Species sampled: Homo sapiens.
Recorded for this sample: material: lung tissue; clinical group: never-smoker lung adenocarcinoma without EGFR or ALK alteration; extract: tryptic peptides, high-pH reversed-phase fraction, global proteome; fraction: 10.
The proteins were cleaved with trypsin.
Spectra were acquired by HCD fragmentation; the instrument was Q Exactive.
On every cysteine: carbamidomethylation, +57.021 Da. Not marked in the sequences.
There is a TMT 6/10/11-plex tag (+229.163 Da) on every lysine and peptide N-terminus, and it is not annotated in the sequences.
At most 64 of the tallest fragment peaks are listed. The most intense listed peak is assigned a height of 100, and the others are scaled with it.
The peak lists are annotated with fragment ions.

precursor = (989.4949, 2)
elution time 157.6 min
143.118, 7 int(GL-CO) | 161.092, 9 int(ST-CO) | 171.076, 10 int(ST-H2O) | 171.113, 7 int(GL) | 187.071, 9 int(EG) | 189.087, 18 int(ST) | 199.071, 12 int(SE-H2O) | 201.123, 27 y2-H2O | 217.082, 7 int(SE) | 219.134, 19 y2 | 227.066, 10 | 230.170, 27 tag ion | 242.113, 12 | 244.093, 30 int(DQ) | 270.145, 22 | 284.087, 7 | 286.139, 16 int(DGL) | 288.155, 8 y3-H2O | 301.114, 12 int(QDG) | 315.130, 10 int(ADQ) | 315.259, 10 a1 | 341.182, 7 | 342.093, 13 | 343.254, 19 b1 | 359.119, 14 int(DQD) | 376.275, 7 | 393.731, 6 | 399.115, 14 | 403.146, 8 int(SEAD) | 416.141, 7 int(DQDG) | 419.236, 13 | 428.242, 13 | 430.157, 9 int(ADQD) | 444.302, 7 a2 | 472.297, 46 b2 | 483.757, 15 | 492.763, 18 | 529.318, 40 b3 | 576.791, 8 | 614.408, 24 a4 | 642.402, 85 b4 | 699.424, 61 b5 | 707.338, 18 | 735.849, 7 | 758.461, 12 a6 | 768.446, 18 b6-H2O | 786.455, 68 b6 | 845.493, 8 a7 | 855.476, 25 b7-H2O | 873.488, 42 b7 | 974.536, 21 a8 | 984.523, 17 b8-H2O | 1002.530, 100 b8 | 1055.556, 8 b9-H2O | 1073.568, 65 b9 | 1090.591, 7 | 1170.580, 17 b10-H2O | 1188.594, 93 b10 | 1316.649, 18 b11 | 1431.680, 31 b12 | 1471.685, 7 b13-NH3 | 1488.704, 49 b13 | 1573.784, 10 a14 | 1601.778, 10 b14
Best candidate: LEGLGSSEADQDGLASTV, very strong, 99%
Calculated mass: 1976.9741 Da
Intensity explained: 86%
Bond coverage: 15 of 17
Protein match: Cytoskeleton-associated protein 4 (CKAP4, Q07065)
Neutral mass: 1976.975 Da
Peptide ends: one end was not made by the enzyme
Order taken from the database: A15-S16, T17-V18